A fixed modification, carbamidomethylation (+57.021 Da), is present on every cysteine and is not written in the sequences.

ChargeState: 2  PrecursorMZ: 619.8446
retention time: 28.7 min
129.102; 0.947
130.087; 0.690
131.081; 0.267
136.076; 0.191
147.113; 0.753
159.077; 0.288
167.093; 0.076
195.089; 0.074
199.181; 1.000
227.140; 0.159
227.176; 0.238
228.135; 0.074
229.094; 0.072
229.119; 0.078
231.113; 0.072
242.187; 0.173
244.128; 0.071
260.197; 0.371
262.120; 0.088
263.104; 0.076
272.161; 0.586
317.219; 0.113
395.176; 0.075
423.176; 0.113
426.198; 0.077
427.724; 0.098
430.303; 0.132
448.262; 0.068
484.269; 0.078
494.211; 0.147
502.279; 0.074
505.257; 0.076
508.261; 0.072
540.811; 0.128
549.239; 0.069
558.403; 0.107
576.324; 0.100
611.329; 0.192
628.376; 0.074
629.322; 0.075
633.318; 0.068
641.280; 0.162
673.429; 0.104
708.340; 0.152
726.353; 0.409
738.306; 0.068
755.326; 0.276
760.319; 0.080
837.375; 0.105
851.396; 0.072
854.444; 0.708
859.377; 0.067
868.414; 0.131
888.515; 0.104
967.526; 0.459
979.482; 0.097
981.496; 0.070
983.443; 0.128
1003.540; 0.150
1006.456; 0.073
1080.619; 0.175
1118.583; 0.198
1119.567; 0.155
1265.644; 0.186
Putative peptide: SALLKDYMGLK
Posterior probability: 99%
Other possibilities: nothing close
Modifications: none
Chemical formula: C56H95N13O16S
Monoisotopic mass: 1237.6740 Da
Matched intensity: 58%
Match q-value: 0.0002
Precursor neutral mass: 1237.675 Da
Assigned peaks: 129.102 [y1-H2O], 147.113 [y1], 854.444 [y7], 130.087 [y1-NH3], 272.161 [b3], 967.526 [y8], 726.353 [y6], 260.197 [y2], 159.077 [b2], 131.081 [a2], 611.329 [y5], 136.076 [imm(Y)], 1080.619 [y9], 242.187 [y2-H2O], 708.340 [y6-H2O], 540.811 [y9++], 317.219 [y3], 576.324 [y10++], 427.724 [y7++], 979.482 [b9], 484.269 [y8++], 628.376 [b6], 244.128 [internal KD], 448.262 [y4]
Probable co-eluting peptide: ILNNGHAFNVEFDDSQDKAVLK, 4+, precursor 619.31. Ions: 227.176 [b2], 430.303 [y4], 673.429 [y6], 888.515 [y8], 981.496 [b9], 1003.540 [y9], 1265.644 [y11]

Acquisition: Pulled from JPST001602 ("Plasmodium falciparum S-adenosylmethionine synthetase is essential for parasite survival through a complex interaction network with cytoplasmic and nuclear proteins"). Experimental condition: organism: Plasmodium falciparum; strain: NF54; extract: streptavidin pull-down of biotinylated proteins; method: nanoLC-MS/MS Orbitrap Exploris 480 DDA positive mode. The protease used was trypsin. Peptide fragmentation: HCD.